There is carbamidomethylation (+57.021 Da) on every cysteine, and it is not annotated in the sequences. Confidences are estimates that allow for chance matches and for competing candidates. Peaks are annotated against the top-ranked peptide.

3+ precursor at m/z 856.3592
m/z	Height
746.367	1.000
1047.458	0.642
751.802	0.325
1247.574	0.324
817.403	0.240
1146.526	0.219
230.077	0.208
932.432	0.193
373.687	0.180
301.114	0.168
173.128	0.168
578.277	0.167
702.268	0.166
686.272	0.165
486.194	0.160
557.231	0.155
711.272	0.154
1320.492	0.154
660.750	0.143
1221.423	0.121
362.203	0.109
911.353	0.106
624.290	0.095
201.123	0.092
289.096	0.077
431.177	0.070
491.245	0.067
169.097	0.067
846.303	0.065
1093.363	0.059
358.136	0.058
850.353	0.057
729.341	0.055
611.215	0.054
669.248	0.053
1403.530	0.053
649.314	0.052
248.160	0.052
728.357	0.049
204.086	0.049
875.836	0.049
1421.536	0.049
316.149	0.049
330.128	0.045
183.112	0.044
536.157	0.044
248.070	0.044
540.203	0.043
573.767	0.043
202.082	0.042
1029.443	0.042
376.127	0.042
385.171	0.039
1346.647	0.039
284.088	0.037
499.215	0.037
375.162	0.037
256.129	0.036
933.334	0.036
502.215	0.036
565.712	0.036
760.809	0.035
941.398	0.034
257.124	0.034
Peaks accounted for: 248.16 (y2) | 362.20 (y3) | 491.25 (y4) | 578.28 (y5) | 649.31 (y6) | 746.37 (y7) | 373.69 (y7++) | 817.40 (y8) | 932.43 (y9) | 1047.46 (y10) | 1146.53 (y11) | 573.77 (y11++) | 1247.57 (y12) | 624.29 (y12++) | 1346.65 (y13) | 941.40 (y17++) | 230.08 (b2) | 301.11 (b3) | 358.14 (b4) | 486.19 (b5) | 557.23 (b6) | 686.27 (b7) | 846.30 (b8) | 933.33 (b9) | 1093.36 (b10) | 1221.42 (b11) | 1320.49 (b12) | 1421.54 (b13) | 728.36 (y7-H2O) | 729.34 (y7-NH3) | 1029.44 (y10-H2O) | 284.09 (b3-NH3) | 540.20 (b6-NH3) | 669.25 (b7-NH3) | 1403.53 (b13-H2O) | 202.08 (a2) | 850.35 (parent-H2O+++) | 169.10 (int. AP) | 173.13 (int. VT-CO) | 183.11 (int. VT-H2O) | 201.12 (int. VT) | 248.07 (int. CS) | 256.13 (int. PAS) | 257.12 (int. AGQ) | 289.10 (int. CQ) | 316.15 (int. TVD) | 330.13 (int. VDD) | 376.13 (int. SCQ) | 385.17 (int. PASE) | 431.18 (int. TVDD) | 499.22 (int. PASEN) | 536.16 (int. CSCQ)
ID: NDAGQAECSCQVTVDDAPASENTK [0.99]
Error: +0.4 ppm
Cleavages seen: 21 of 23
Observed mass: 2566.056 Da

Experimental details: Proteins were proteolysed with trypsin. Which fragmentation method? HCD.